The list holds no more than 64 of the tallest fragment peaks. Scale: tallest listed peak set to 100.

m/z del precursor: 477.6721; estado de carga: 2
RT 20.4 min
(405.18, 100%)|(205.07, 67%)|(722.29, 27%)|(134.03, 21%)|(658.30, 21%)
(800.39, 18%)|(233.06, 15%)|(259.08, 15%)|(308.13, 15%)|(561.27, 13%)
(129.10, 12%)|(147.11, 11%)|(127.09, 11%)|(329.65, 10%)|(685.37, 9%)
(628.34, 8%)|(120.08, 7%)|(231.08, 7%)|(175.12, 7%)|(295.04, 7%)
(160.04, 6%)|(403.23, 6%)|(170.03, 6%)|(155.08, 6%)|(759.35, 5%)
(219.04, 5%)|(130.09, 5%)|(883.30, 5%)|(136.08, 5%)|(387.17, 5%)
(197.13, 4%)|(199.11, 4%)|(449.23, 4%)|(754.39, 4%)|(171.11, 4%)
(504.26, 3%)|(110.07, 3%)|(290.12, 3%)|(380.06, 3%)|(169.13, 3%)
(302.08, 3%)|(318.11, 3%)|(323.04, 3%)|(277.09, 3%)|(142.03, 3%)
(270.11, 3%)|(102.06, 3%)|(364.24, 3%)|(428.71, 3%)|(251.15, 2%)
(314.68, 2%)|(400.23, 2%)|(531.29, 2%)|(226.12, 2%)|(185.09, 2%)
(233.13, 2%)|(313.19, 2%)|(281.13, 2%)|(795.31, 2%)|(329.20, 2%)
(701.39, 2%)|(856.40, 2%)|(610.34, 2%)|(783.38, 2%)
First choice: AC(+58.01)C(+58.01)GVPC(+58.01)K
How sure: high
Modified residues: carboxymethylation on C2, carboxymethylation on C3 and carboxymethylation on C7
Formula: C36H59N9O15S3
Error: +0.4 ppm
Cleavages seen: 6 of 7
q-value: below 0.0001
Order taken from the database: G4-V5
Matched peaks: 129.10 y1-H2O | 130.09 y1-NH3 | 147.11 y1 | 169.13 int VP-CO | 197.13 int VP | 205.07 a2 | 219.04 int C(+58.01)G | 231.08 int PC(+58.01)-CO | 233.06 b2 | 259.08 int PC(+58.01) | 290.12 y2-H2O | 295.04 int C(+58.01)C(+58.01)-CO | 308.13 y2 | 318.11 int C(+58.01)GV | 323.04 int C(+58.01)C(+58.01) | 380.06 int C(+58.01)C(+58.01)G | 387.17 y3-H2O | 405.18 y3 | 561.27 y5 | 722.29 y6 | 883.30 y7

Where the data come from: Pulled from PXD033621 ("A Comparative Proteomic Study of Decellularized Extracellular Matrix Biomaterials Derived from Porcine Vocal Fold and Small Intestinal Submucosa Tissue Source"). Species of origin: Sus scrofa. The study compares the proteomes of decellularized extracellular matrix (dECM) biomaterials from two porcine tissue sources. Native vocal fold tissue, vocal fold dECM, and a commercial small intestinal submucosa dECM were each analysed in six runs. Recorded for this sample: material: vocal fold; treatment: decellularized. Enzymatic digestion was performed using trypsin. The experiment used Orbitrap Fusion as its mass spectrometer.